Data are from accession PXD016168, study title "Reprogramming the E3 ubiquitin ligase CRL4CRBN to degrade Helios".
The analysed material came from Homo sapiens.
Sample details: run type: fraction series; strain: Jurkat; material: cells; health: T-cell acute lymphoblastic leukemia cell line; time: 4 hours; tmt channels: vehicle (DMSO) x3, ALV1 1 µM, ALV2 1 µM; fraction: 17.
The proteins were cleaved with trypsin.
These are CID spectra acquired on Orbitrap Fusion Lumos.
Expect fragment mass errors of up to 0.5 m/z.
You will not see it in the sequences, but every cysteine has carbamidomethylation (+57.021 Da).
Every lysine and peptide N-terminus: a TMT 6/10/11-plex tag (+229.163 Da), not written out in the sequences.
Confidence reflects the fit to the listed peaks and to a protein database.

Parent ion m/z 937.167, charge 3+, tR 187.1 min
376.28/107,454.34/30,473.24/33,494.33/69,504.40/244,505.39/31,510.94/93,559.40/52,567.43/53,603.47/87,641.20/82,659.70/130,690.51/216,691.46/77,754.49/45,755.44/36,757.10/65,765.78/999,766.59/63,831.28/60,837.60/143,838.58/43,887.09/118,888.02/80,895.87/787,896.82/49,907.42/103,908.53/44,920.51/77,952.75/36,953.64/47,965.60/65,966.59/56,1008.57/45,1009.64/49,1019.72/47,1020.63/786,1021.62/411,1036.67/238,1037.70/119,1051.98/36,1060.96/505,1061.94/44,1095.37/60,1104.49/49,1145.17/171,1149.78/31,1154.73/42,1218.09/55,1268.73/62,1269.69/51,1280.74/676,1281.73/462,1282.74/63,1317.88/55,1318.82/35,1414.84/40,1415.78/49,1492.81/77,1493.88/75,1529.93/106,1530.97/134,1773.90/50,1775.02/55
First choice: YSSPQDLPYPDPAIAQFSVQK
P(correct): 99%
Modified residues: only the fixed ones; Chemical formula: C124[13C]8H199N27[15N]2O38; Monoisotopic mass: 2808.4740 Da; Matched intensity: 80%; Cleavages seen: 14 of 20; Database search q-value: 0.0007; Termini: one end was not made by the enzyme; Order not shown by the fragments: Y1-S3, P4-Q5, P8-Y9, P10-D11, P12-A13
Ions assigned:
y1 376.28
y2 504.40
y3 603.47
y4 690.51
y5 837.60
y6 965.60
y7 1036.67
y8 1149.78
y10 1317.88
y10 2+ 659.70
y12 1529.93
y12 2+ 765.78
y14 2+ 895.87
y16 2+ 1009.64
b3 567.43
b6 907.42
b7 1020.63
b7 2+ 510.94
b9 1280.74
b9 2+ 641.20
b11 1492.81
b14 1773.90
b17 2+ 1060.96
y7-NH3 1019.72
y11-H2O 1414.84
y2 13C 505.39
y4 13C 691.46
y5 13C 838.58
b6 13C 908.53
b7 13C 1021.62
y7 13C 1037.70
b9 13C 1281.73
y10 13C 1318.82
b11 13C 1493.88
b14 13C 1775.02